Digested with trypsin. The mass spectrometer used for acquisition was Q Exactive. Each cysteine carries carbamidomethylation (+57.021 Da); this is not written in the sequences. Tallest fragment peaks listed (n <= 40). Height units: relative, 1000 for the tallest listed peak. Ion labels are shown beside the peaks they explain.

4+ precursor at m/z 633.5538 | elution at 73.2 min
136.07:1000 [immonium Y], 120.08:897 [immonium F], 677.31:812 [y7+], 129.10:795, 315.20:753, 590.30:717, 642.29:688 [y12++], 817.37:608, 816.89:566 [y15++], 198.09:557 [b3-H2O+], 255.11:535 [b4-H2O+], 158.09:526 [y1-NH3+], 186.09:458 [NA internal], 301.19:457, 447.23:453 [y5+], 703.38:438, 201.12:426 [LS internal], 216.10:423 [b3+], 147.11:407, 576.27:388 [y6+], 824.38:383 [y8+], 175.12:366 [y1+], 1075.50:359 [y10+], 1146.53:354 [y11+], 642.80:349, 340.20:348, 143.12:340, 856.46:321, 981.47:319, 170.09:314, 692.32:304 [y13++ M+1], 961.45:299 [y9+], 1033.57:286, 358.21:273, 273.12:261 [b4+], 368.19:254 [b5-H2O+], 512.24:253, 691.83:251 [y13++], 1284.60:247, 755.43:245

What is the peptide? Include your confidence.
#1 GGTGLNAGSALSYVHANHFTEAGGSR (99%)

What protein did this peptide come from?
Collagen alpha-3(VI) chain (Col6a3, A0A8I6AHL9), residues 713 to 738 (shared; other genes: 1).

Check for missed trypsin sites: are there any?
None present.

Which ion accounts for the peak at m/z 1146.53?
Ion y11+ is the peak at m/z 1146.53: the last 11 residues (ANHFTEAGGSR), charge 1+.

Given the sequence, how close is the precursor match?
Calculated m/z: 633.5560; error: -3.5 ppm.